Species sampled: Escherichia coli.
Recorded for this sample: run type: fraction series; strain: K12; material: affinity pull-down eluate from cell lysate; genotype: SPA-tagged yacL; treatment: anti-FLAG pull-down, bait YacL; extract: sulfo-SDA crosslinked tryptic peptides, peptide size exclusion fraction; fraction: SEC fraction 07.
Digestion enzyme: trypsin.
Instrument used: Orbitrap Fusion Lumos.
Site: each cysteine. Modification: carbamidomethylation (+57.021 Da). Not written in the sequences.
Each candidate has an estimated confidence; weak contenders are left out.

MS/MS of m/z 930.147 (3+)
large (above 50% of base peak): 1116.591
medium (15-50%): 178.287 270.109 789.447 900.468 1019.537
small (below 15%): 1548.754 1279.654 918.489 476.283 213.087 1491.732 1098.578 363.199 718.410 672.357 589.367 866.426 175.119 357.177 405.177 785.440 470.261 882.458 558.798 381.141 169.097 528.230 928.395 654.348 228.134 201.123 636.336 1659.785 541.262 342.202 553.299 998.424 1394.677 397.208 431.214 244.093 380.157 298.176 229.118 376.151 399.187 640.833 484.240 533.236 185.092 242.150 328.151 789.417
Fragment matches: 175.119 -> y1 | 185.092 -> b2-H2O | 201.123 -> LD-CO internal | 213.087 -> PD internal | 228.134 -> VQ internal | 229.118 -> LD internal | 242.150 -> QL internal | 244.093 -> DQ internal | 270.109 -> GPD internal | 298.176 -> b3-H2O | 328.151 -> PTE internal | 342.202 -> LLD internal | 357.177 -> LDQ internal | 363.199 -> y3 | 376.151 -> PDY internal | 399.187 -> PTEA internal | 431.214 -> b4 | 470.261 -> LDQL internal | 476.283 -> y4 | 528.230 -> PTEAE internal | 541.262 -> b5-H2O | 558.798 -> y10^2 | 589.367 -> y5 | 654.348 -> b6-H2O | 672.357 -> b6 | 718.410 -> y6 | 785.440 -> b7 | 789.447 -> y7 | 882.458 -> b8-H2O | 900.468 -> b8 | 918.489 -> y8 | 1019.537 -> y9 | 1098.578 -> y10-H2O | 1116.591 -> y10 | 1279.654 -> y11 | 1394.677 -> y12 | 1491.732 -> y13 | 1548.754 -> y14 | 1659.785 -> y15-NH3
Top hit: TTLDQLLDIVQGPDYPTEAEIITSR - 0.99
Calculated monoisotopic mass: 2787.4178 Da
Intensity explained: 80%
Bonds covered: 17 of 24
From protein: DNA topoisomerase 4 subunit A (parC, P0AFI3)
Protein's organism: Escherichia coli
Measured neutral mass: 2787.419 Da
Stretches of unproven order: T1-D4, Q5-L6, I9-Q11, T23-S24